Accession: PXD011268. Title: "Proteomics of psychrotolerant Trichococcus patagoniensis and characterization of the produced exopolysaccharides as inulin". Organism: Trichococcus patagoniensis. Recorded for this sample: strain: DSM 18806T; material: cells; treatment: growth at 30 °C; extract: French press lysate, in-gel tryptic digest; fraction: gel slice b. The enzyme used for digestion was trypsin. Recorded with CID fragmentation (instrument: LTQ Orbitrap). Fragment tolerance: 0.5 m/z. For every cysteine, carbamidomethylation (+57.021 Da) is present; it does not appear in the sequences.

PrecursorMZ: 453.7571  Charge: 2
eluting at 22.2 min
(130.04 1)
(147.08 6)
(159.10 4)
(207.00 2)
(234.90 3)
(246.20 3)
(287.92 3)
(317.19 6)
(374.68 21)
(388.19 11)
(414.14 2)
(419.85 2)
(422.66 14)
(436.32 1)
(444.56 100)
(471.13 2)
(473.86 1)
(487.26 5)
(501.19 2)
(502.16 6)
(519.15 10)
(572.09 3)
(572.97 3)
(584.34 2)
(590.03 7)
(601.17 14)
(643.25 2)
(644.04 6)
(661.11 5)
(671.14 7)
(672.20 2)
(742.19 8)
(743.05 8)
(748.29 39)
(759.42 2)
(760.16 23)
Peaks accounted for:
- 147.08: y1
- 246.20: y2
- 317.19: y3
- 388.19: y4
- 487.26: y5
- 601.17: y6
- 748.29: y7
- 374.68: y7^2
- 159.10: b2
- 519.15: b5
- 590.03: b6
- 661.11: b7
- 760.16: b8
- 287.92: b3-H2O
- 501.19: b5-H2O
- 502.16: b5-NH3
- 572.09: b6-H2O
- 643.25: b7-H2O
- 742.19: b8-H2O
- 444.56: prec-H2O^2
Likeliest peptide: GTFNVAAVK
Confidence: very high
PTMs: none | Elemental formula: C41H67N11O12 | Error: +2.8 ppm | Bonds covered: 7 of 8 | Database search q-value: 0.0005 | Protein's organism: Trichococcus patagoniensis | Order not shown by the fragments: G1-T2